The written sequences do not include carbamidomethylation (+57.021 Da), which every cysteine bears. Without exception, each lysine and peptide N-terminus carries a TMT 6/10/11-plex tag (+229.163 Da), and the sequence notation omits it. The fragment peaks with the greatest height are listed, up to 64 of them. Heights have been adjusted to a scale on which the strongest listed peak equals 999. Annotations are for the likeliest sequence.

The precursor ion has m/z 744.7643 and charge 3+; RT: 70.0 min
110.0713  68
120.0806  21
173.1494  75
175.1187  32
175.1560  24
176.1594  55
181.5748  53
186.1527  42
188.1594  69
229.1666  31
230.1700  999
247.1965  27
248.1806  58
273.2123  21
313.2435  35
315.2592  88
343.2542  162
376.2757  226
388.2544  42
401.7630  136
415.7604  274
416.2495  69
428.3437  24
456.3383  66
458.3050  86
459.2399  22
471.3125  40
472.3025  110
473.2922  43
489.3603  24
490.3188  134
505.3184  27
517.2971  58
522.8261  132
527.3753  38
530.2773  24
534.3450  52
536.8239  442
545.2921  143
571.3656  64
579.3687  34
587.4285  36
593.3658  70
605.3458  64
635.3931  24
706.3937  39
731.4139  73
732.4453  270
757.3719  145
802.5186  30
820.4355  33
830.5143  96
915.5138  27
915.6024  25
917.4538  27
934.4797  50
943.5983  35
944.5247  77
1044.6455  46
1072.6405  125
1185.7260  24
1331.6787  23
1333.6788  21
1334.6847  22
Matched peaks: 376.2757 is y1 +K, 490.3188 is y2 +N, 605.3458 is y3 +D, 706.3937 is y4 +T, 820.4355 is y5 +N, 934.4797 is y6 +N, 587.4285 is b1 +K, 830.5143 is b4 +GGE, 415.7604 is b4 2+, 943.5983 is b5 +I, 472.3025 is b5 2+, 1072.6405 is b6 +E, 536.8239 is b6 2+, 1185.7260 is b7 +I, 593.3658 is b7 2+, 473.2922 is y2-NH3, 917.4538 is y6-NH3, 802.5186 is a4, 915.6024 is a5, 1044.6455 is a6, 230.1700 is tag ion
Candidates:
  KGGEIEILNNTDNK - 0.99
PTMs: only the fixed ones | Elemental formula: C88[13C]12H169N22[15N]3O31 | Mass error: -0.9 ppm | Intensity explained: 53% | Backbone bonds with an ion: 11 of 13 | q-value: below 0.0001 | Protein match: Ras GTPase-activating-like protein IQGAP2 (Iqgap2, Q3UQ44) | Residues: 856-869

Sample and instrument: The biological source of the sample is Mus musculus. Sample conditions: strain: C57BL/6J background; material: hippocampus; time: postnatal day 20; extract: total proteome (phospho-enrichment flow-through), high-pH reversed-phase fraction; tmt mix: 5 control and 5 Ndr1/2 double knockout hippocampi; fraction: high-pH fraction 4. Cleavage enzyme: trypsin. Instrument = Orbitrap Eclipse; fragmentation = HCD.